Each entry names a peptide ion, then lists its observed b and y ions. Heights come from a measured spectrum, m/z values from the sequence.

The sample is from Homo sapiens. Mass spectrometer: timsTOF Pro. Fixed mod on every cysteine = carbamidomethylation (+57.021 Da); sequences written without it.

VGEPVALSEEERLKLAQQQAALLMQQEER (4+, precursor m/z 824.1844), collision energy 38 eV
689.321		100 y5
1046.530		66 y8
286.140		60 b3
753.414		58 b8
467.227		50 y7(2+)
820.362		50 y6
933.446		50 y7
345.164		49 y5(2+)
383.193		44 b4
433.204		44 y3
648.825		39 b12(2+)
1124.600		39 b21(2+)
561.263		38 y4
1117.567		35 y9
523.769		33 y8(2+)
1314.674		30 y22(2+)
1188.604		23 y10
989.534		22 b18(2+)
822.412		11 y14(2+)

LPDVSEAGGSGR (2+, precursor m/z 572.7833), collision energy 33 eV
934.422		100 y10
504.252		56 y6
633.295		51 y7
819.396		47 y9
720.327		31 y8
425.239		23 b4
433.215		22 y5

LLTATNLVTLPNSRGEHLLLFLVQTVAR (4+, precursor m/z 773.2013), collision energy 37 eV
467.279		100 y8(2+)
786.483		94 y7
1132.647		87 y20(2+)
328.223		83 b3
933.552		83 y8
1082.124		80 y19(2+)
446.272		79 y4
909.497		74 b17(2+)
966.039		72 b18(2+)
1159.720		68 y10
614.351		67 b6
673.399		61 y6
1025.581		52 y18(2+)
574.331		37 y5
1046.636		21 y9
1040.635		9 b10